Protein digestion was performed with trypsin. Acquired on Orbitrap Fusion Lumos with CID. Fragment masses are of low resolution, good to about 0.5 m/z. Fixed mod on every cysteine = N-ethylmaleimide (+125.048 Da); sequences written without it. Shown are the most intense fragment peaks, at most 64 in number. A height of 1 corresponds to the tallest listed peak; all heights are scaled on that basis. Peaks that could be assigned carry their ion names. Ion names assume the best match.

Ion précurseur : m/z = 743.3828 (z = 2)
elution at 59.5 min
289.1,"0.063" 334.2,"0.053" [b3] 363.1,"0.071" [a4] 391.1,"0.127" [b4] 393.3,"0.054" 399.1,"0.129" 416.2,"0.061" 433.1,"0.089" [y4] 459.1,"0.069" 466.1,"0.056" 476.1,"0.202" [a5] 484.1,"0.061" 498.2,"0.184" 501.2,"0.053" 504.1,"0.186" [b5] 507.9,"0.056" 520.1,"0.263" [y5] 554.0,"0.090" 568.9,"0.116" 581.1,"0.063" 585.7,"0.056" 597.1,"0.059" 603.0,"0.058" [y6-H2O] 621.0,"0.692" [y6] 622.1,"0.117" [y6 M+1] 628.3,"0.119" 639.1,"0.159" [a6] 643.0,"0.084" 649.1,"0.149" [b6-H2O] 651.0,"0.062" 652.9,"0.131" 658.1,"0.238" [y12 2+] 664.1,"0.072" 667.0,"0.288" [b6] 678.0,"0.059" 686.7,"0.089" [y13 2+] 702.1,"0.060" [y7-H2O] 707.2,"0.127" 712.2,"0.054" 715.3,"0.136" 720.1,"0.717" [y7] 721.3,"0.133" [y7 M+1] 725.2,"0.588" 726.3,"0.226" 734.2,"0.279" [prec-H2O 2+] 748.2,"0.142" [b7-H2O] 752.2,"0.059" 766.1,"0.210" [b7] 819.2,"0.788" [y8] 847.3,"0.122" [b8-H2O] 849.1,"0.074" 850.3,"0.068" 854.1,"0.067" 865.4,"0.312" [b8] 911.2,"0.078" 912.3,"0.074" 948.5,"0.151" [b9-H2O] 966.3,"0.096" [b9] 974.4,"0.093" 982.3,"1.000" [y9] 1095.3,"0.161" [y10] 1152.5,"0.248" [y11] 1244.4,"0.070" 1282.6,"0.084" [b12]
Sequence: IGYGLYVVTSNDGK
Est. probability: 0.99
Formula: C67H104N16O22; Precursor error: -0.0 ppm; Explained intensity: 68%; Order taken from the database: N11-D12, G13-K14